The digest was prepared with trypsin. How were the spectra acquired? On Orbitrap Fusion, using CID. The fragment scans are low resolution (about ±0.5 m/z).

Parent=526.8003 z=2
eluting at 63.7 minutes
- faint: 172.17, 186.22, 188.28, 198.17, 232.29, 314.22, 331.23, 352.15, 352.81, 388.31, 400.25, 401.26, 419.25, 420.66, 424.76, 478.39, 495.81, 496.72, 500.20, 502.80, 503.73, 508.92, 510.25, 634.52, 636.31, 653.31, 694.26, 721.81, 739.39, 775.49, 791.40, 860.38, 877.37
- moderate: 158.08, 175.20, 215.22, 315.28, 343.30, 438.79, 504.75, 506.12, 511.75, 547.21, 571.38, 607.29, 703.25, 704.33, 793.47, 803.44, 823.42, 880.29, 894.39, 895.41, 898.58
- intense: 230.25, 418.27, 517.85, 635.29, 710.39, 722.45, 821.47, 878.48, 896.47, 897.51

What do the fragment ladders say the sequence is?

The uncharged mass of the precursor at m/z 526.8003 (2+) is 1051.586 Da.

y series, read from the C-terminus, beginning at water plus a proton (19.018):
y1 175.20: +156.18 = R
y2 232.29: +57.09 = G
y3 331.23: +98.94 = V
y4 418.27: +87.04 = S
y5 547.21: +128.94 = E
y6 710.39: +163.18 = Y
What remains between the final y ion and the whole peptide (MH+)? 342.20 = L/I with the terminal +229.16

Take a proton (1.007) as the start and read the b series from the N-terminus:
b1 343.30: +342.29 = L/I with the terminal +229.16
b3 635.29: +291.99 = a gap (could be E + Y, in either order)
b4 722.45: +87.16 = S
b5 821.47: +99.02 = V
b6 878.48: +57.01 = G
From the end of the b ladder to the whole peptide (MH+, less water): 156.10 = R

Peptide matched to the spectrum: [TMT6plex]-LYESVGR, computed mass 1051.586 Da. The steps do not tell L from I, so the letters chosen there are not shown by the ladders.

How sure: confident, 99%
Peaks accounted for:
mz,ion
175.20,y1+
232.29,y2+
331.23,y3+
418.27,y4+
547.21,y5+
710.39,y6+
343.30,b1+
635.29,b3+
722.45,b4+
821.47,b5+
878.48,b6+
158.08,y1-NH3+
215.22,y2-NH3+
314.22,y3-NH3+
400.25,y4-H2O+
803.44,b5-H2O+
315.28,a1+
478.39,a2+
607.29,a3+
793.47,a5+
517.85,parent-H2O++
419.25,y4+ isotope
636.31,b3+ isotope